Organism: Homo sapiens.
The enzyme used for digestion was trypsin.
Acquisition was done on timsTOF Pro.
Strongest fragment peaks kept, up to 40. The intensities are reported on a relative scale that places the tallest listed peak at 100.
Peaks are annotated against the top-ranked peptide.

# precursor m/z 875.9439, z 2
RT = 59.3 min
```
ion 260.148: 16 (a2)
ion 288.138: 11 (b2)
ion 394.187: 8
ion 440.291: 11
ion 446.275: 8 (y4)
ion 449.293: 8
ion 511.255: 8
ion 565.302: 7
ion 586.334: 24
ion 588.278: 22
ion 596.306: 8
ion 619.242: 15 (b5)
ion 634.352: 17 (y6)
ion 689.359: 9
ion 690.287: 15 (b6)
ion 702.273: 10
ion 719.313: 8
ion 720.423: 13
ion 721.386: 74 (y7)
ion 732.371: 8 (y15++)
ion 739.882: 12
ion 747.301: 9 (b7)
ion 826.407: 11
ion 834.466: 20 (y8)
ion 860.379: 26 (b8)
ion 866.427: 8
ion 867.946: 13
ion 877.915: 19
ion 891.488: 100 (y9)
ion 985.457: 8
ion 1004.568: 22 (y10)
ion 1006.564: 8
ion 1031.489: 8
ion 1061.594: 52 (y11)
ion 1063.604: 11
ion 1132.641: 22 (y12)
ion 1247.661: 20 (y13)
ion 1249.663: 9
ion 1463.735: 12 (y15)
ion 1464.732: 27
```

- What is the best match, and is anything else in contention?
  C[Propionamide]LSEDAGLGISSTASLR [secure, 99%]

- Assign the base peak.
  The peak at m/z 891.488 is the ion y9, which here means the last 9 residues (GISSTASLR), charge 1+.